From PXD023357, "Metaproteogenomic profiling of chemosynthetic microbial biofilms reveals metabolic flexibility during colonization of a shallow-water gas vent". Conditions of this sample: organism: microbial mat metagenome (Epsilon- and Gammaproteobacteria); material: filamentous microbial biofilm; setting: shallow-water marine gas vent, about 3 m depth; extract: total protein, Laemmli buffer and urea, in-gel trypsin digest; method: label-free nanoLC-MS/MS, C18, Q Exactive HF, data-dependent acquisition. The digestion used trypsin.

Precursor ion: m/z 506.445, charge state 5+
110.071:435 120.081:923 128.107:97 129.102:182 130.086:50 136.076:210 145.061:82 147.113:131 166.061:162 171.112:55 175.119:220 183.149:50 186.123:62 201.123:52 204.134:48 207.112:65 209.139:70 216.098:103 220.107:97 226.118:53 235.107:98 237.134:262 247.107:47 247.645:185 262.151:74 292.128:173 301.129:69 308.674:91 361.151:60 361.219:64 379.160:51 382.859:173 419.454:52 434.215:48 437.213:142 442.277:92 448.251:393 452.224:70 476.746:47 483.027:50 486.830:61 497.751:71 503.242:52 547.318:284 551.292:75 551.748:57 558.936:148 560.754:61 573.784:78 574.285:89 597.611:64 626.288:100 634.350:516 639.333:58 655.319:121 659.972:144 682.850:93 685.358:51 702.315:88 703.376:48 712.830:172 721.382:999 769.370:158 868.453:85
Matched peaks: 110.071 imm H; 136.076 imm Y; 175.119 y1; 209.139 a2; 237.134 b2; 247.645 y3(2+); 382.859 y9(3+); 434.215 b4-H2O; 437.213 y10(3+); 452.224 b4; 476.746 y7(2+); 551.292 b5; 558.936 y13(3+); 573.784 y9(2+); 574.285 y9(2+) iso1; 626.288 y15(3+); 655.319 y10(2+); 659.972 y16(3+); 712.830 y11(2+); 769.370 y12(2+)
Leading candidate: VHTNVTSDHLDYHGTVEEYRR
Probability: 99%
Modified residues: none
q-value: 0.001
Precursor neutral mass: 2527.189 Da
Order not fixed by the main ion series: V1-H2, T3-N4, S7-D8, H13-G14, T15-E18, Y19-R20